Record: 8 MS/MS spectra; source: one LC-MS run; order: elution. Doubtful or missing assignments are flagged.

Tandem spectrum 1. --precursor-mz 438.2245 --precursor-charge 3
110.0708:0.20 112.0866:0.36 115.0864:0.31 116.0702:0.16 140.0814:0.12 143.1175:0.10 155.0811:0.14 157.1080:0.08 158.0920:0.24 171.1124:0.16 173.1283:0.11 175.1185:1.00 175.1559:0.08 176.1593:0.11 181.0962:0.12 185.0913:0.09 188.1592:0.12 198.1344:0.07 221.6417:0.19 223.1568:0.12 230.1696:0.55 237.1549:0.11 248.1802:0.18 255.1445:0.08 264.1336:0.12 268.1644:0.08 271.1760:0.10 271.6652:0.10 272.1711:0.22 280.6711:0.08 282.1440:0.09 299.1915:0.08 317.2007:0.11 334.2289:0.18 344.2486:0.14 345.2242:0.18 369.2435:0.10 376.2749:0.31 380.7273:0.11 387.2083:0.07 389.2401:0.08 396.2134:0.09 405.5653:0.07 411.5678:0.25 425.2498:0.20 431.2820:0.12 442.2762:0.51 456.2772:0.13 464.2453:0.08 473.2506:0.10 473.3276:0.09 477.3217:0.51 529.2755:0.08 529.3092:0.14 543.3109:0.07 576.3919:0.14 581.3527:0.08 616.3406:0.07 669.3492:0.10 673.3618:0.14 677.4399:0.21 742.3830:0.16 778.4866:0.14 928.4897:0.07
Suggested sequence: (+229.16)-SRS(+79.97)GSSPGLR
Reliability: confident
Next best: none found
Ions assigned:
- R-17 immonium, 112.0866
- y1-18, 157.1080
- y1-17, 158.0920
- y1, 175.1185
- y4^2+, 221.6417
- intact tag, 230.1696
- b2^2+, 237.1549
- int(PGL), 268.1644
- y2-17, 271.1760
- b3-98^2+, 271.6652
- b1, 317.2007
- y3, 345.2242
- b6-98^2+, 387.2083
- precursor-98^3+, 405.5653
- y4-17, 425.2498
- y4, 442.2762
- b2-17, 456.2772
- b8-98^2+, 464.2453
- y5, 529.3092
- y6, 616.3406
- y7, 673.3618
- y8-98, 742.3830

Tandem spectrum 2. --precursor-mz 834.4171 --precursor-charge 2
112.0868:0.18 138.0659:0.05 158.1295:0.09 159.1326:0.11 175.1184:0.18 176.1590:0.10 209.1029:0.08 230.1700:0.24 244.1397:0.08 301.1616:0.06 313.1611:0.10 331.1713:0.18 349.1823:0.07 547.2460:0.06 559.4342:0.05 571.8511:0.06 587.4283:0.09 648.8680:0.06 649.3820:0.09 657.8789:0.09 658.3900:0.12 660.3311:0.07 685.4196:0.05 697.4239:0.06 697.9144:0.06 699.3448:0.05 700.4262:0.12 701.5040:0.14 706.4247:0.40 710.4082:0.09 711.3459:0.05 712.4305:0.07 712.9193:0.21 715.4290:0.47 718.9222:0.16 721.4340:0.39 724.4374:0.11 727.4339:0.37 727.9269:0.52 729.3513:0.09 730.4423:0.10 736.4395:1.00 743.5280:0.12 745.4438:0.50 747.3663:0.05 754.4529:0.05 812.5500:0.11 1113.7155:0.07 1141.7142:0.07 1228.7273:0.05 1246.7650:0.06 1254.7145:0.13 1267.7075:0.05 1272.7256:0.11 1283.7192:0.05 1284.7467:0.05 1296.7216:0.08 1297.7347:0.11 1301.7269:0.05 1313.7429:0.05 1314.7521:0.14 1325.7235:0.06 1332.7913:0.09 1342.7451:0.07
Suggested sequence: (+229.16)-K(+229.16)RS(+79.97)ISESS(+79.97)R
Reliability: likely
Next best: (+229.16)-K(+229.16)RS(+79.97)ISES(+79.97)SR (unlikely)
Ions assigned for the first candidate:
- R-17 immonium, 112.0868
- y1, 175.1184
- intact tag, 230.1700
- y2-98, 244.1397
- y3-98, 331.1713
- y5-98, 547.2460
- a1, 559.4342
- b1, 587.4283
- y6-98, 660.3311
- b2, 743.5280
- b8^2+, 747.3663
- b3-98, 812.5500
- b6-98, 1141.7142
- b7-98, 1228.7273

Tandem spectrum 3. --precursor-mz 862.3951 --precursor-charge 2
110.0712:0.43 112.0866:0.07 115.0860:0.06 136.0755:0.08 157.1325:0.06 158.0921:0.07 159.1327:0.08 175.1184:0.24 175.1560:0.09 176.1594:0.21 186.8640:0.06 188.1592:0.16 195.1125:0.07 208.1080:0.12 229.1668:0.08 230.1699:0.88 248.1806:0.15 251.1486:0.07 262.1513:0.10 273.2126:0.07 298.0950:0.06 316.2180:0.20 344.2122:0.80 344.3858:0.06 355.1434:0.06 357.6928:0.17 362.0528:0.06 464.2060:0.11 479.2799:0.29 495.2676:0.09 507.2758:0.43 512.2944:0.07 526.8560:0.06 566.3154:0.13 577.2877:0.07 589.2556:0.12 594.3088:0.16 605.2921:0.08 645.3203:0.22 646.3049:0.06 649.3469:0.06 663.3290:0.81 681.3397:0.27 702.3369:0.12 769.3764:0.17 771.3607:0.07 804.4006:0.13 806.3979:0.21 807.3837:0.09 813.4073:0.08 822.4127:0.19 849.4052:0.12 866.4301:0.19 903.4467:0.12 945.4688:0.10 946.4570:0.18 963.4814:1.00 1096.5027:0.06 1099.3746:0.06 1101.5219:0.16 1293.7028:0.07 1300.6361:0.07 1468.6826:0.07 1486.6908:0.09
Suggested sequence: (+229.16)-NYSS(+79.97)PPPC(+57.02)HLSR
Reliability: confident
Next best: none found
Ions assigned:
- H immonium, 110.0712
- R-17 immonium, 112.0866
- Y immonium, 136.0755
- y1-17, 158.0921
- y1, 175.1184
- int(PP), 195.1125
- intact tag, 230.1699
- int(HL), 251.1486
- y2, 262.1513
- int(C(+57.02)H), 298.0950
- a1, 316.2180
- b1, 344.2122
- int(PPC(+57.02)), 355.1434
- a2, 479.2799
- y4-17, 495.2676
- b2, 507.2758
- y4, 512.2944
- a3, 566.3154
- b3-17, 577.2877
- int(PPPC(+57.02)H), 589.2556
- b3, 594.3088
- b4-98, 663.3290
- int(PPPC(+57.02)HL), 702.3369
- y6, 769.3764
- precursor-98^2+, 813.4073
- y7-17, 849.4052
- y7, 866.4301
- y8-18, 945.4688
- y8-17, 946.4570
- y8, 963.4814

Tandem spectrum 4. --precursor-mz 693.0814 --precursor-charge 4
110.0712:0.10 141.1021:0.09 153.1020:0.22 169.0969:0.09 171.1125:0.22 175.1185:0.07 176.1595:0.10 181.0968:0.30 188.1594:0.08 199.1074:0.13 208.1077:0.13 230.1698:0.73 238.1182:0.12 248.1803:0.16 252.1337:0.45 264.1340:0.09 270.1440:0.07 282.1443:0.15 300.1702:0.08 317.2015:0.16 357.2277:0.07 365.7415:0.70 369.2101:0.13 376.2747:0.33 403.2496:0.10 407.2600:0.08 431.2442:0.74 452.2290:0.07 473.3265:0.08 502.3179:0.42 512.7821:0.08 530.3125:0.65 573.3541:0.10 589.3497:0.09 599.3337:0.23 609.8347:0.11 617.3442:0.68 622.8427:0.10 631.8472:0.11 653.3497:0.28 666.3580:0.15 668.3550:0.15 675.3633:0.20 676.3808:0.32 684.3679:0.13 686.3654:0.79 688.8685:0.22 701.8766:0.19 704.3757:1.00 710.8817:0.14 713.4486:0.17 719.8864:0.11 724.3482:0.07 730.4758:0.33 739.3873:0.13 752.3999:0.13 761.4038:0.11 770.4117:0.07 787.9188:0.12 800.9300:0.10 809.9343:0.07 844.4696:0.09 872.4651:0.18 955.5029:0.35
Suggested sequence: (+229.16)-SNVSSPAT(+79.97)PTASSSSSTT(+79.97)PTRK(+229.16)
Reliability: possible
Next best: (+229.16)-SNVSSPAT(+79.97)PTASSS(+79.97)SSTTPTRK(+229.16) (unlikely); (+229.16)-SNVSSPAT(+79.97)PTASS(+79.97)SSSTTPTRK(+229.16) (unlikely); (+229.16)-SNVSSPAT(+79.97)PTASSSS(+79.97)STTPTRK(+229.16) (unlikely)
Ions assigned for the first candidate:
- int(PA-28), 141.1021
- int(PA), 169.0969
- int(PT-28), 171.1125
- int(PT-18), 181.0968
- int(PT), 199.1074
- intact tag, 230.1698
- int(PTA-18), 252.1337
- int(PTA), 270.1440
- b1, 317.2015
- y4-17^2+, 357.2277
- y4^2+, 365.7415
- y1, 376.2747
- a2, 403.2496
- y5-98^2+, 407.2600
- b2, 431.2442
- a3, 502.3179
- b3, 530.3125
- a4, 589.3497
- b4-18, 599.3337
- b4, 617.3442
- y10-98^2+, 631.8472
- y11-98^2+, 675.3633
- a5, 676.3808
- b5-18, 686.3654
- b5, 704.3757
- y12-98^2+, 710.8817
- y4-17, 713.4486
- y11^2+, 724.3482
- y4, 730.4758
- y13-98^2+, 761.4038
- y14-98^2+, 809.9343
- a7, 844.4696
- b7, 872.4651
- b8-98, 955.5029

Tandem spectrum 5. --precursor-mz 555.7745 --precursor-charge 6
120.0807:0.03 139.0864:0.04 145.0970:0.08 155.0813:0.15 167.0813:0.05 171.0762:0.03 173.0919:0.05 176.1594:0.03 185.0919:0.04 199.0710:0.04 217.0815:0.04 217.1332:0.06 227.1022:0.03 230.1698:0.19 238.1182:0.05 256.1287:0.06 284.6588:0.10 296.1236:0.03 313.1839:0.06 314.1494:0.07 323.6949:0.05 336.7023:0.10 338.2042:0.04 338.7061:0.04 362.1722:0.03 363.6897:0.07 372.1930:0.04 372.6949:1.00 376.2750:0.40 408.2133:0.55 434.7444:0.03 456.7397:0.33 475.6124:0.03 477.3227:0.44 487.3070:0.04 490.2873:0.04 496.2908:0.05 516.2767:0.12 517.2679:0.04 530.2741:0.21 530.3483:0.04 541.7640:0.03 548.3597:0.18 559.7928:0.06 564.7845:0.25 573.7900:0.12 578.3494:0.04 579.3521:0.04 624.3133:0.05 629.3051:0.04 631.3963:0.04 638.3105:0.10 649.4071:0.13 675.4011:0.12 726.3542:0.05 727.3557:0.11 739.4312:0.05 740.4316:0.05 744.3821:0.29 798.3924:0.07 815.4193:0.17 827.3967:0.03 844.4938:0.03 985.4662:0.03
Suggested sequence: (+229.16)-RGEGDAPFSEPGTTSTQRPSS(+79.97)PETATK(+229.16)
Reliability: unlikely
Next best: (+229.16)-RGEGDAPFS(+79.97)EPGTTSTQRPSSPETATK(+229.16) (unlikely); (+229.16)-RGEGDAPFSEPGTTSTQRPS(+79.97)SPETATK(+229.16) (unlikely); (+229.16)-RGEGDAPFSEPGTTS(+79.97)TQRPSSPETATK(+229.16) (unlikely)
Ions assigned for the first candidate:
- F immonium, 120.0807
- int(TA-28), 145.0970
- int(PG), 155.0813
- int(PS-18), 167.0813
- int(TA), 173.0919
- int(PS), 185.0919
- int(SE-18), 199.0710
- int(SE), 217.0815
- int(EP), 227.1022
- intact tag, 230.1698
- int(PGT-18), 238.1182
- int(PGT), 256.1287
- b5-18^2+, 363.6897
- b5^2+, 372.6949
- y1, 376.2750
- b6^2+, 408.2133
- b7^2+, 456.7397
- y2, 477.3227
- y8-98^2+, 516.2767
- b8^2+, 530.2741
- y3-18, 530.3483
- y3, 548.3597
- b9-18^2+, 564.7845
- b9^2+, 573.7900
- b10-18^2+, 629.3051
- y4-18, 631.3963
- b10^2+, 638.3105
- y4, 649.4071
- b5-17, 727.3557
- b5, 744.3821
- b6-17, 798.3924
- b6, 815.4193

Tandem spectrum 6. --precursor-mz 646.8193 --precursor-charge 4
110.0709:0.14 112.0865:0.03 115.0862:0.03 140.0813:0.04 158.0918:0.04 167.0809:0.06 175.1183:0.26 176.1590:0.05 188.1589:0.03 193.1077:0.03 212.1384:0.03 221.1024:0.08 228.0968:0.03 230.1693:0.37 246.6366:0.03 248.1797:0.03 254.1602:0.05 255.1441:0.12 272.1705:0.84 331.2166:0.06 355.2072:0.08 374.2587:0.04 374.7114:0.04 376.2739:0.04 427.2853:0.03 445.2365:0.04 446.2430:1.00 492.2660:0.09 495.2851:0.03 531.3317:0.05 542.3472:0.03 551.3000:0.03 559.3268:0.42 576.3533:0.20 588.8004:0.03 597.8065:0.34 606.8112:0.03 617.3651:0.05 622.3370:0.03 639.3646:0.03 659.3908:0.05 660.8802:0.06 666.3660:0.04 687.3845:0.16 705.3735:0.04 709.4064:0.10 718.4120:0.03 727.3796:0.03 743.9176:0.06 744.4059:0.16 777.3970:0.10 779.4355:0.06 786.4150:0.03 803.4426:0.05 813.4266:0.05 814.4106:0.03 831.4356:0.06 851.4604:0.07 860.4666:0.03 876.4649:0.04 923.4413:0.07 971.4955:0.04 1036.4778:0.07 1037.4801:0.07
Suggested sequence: (+229.16)-TDLQGSAS(+79.97)PSK(+229.16)VEGVHT(+79.97)PR
Reliability: confident
Next best: none found
Ions assigned:
- H immonium, 110.0709
- R-17 immonium, 112.0865
- y1-17, 158.0918
- y1, 175.1183
- intact tag, 230.1693
- y4-98^2+, 246.6366
- y2-18, 254.1602
- y2-17, 255.1441
- y2, 272.1705
- b1, 331.2166
- y3-98, 355.2072
- b2, 446.2430
- y4-98, 492.2660
- a3, 531.3317
- int(PSK(+229.16)), 542.3472
- b3, 559.3268
- y9-98^2+, 617.3651
- a4, 659.3908
- y10-98^2+, 660.8802
- b4, 687.3845
- y11-98^2+, 709.4064
- b5-17, 727.3796
- b5, 744.4059
- y7-98, 777.3970
- a6, 803.4426
- b6-18, 813.4266
- b6-17, 814.4106
- b6, 831.4356
- y8-98, 876.4649
- b8-98, 971.4955

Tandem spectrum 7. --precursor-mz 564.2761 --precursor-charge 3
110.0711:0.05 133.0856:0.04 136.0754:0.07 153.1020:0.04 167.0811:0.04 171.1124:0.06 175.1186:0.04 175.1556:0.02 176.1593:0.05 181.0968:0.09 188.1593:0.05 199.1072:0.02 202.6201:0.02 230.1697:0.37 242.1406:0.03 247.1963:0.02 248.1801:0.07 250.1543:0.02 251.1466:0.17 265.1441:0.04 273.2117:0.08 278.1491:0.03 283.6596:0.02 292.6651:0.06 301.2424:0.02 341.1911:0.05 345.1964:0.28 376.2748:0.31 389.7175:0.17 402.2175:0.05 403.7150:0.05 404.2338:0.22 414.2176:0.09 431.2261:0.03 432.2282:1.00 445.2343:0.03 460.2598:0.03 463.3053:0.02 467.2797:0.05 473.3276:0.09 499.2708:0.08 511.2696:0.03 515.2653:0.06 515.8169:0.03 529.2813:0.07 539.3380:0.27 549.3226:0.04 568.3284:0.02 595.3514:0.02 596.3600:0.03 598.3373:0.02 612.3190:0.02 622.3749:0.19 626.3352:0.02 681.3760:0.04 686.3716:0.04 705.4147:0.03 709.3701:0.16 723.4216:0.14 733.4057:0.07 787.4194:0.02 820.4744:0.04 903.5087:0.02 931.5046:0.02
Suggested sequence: (+229.16)-DSPPT(+79.97)PTM(+15.99)YK(+229.16)
Reliability: confident
Next best: none found
Ions assigned:
- Y immonium, 136.0754
- int(PT-28), 171.1124
- int(PT-18), 181.0968
- int(PT), 199.1072
- intact tag, 230.1697
- b1, 345.1964
- y1, 376.2748
- a2, 404.2338
- b2-18, 414.2176
- b2, 432.2282
- b3-18, 511.2696
- b3, 529.2813
- y2, 539.3380
- a4, 598.3373
- y3-64, 622.3749
- b4, 626.3352
- y3, 686.3716
- b5-98, 709.3701
- y4-64, 723.4216
- y4, 787.4194
- y5-64, 820.4744

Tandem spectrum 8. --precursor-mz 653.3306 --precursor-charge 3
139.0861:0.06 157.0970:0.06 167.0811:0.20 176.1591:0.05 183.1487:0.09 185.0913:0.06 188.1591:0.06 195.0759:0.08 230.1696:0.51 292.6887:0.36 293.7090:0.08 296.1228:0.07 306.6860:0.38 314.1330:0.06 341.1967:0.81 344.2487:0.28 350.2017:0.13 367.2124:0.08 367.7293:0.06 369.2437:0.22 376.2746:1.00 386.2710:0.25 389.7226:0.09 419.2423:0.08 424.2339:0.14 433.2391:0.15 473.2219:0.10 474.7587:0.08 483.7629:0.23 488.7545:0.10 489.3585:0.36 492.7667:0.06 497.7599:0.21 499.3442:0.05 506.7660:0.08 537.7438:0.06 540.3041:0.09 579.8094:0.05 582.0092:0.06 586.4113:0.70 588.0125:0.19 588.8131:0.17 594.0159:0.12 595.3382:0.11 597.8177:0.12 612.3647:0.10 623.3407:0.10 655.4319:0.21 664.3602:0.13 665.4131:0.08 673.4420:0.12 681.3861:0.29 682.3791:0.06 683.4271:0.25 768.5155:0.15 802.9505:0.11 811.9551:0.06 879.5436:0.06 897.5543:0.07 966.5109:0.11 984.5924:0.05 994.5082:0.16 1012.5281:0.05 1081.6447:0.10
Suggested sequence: (+229.16)-RPES(+79.97)PSEIS(+79.97)PIK(+229.16)
Reliability: confident
Next best: none found
Ions assigned:
- int(PS-28), 157.0970
- int(PS-18), 167.0811
- int(PS), 185.0913
- intact tag, 230.1696
- y3^2+, 293.7090
- int(PSE-18), 296.1228
- b3^2+, 306.6860
- int(PSE), 314.1330
- b4-98^2+, 341.1967
- y1, 376.2746
- b1, 386.2710
- b5-98^2+, 389.7226
- b6-98^2+, 433.2391
- b6-18^2+, 473.2219
- y2, 489.3585
- b7-98^2+, 497.7599
- b7-18^2+, 537.7438
- y3, 586.4113
- b3-17, 595.3382
- b3, 612.3647
- y4-98, 655.4319
- b4-98, 681.3861
- y5-98, 768.5155
- y6-98, 897.5543
- y7-98, 984.5924
- b7-98, 994.5082
- y8-98, 1081.6447

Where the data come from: Sample species: Homo sapiens. Four biliary tract cancer cell lines were treated with the LAT1-specific inhibitor JPH203 to examine changes in protein expression and phosphorylation signalling. Treated and control samples of each cell line were labelled with tandem mass tags and analysed as whole proteome and as IMAC-enriched phosphoproteome, each labelled set split into several fractions. Sample details: strain: KKU-100; material: biliary tract cancer cells; extract: IMAC phosphopeptide enrichment. The sample was digested using trypsin. Measured on Q Exactive.